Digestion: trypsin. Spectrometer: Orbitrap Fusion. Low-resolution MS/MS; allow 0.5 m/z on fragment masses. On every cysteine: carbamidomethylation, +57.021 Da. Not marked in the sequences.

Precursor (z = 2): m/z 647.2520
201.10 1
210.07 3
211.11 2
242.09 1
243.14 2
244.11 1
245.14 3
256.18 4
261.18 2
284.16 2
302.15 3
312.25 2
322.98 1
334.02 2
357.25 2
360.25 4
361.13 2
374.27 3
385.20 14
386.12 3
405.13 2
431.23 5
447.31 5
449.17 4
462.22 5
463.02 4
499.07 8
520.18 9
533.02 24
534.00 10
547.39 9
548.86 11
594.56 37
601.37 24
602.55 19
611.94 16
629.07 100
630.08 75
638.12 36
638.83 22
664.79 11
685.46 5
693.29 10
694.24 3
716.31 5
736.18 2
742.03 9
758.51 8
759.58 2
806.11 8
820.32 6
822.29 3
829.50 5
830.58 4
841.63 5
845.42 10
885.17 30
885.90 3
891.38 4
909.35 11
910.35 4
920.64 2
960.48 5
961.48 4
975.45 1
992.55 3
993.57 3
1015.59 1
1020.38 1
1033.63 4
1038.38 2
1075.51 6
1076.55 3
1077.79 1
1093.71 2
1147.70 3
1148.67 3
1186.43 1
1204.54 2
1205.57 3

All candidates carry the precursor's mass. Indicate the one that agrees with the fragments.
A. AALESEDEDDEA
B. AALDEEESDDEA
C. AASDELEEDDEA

It is A, AALESEDEDDEA.

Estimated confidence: very high, 99%
Annotated peaks:
* 256.18 = b3+
* 385.20 = b4+
* 386.12 = b4+ 13C
* 431.23 = y4-H2O+
* 449.17 = y4+
* 601.37 = b6+
* 638.12 = p-H2O++
* 693.29 = y6+
* 694.24 = y6+ 13C
* 716.31 = b7+
* 822.29 = y7+
* 845.42 = b8+
* 891.38 = y8-H2O+
* 909.35 = y8+
* 910.35 = y8+ 13C
* 960.48 = b9+
* 961.48 = b9+ 13C
* 1020.38 = y9-H2O+
* 1038.38 = y9+
* 1075.51 = b10+
* 1076.55 = b10+ 13C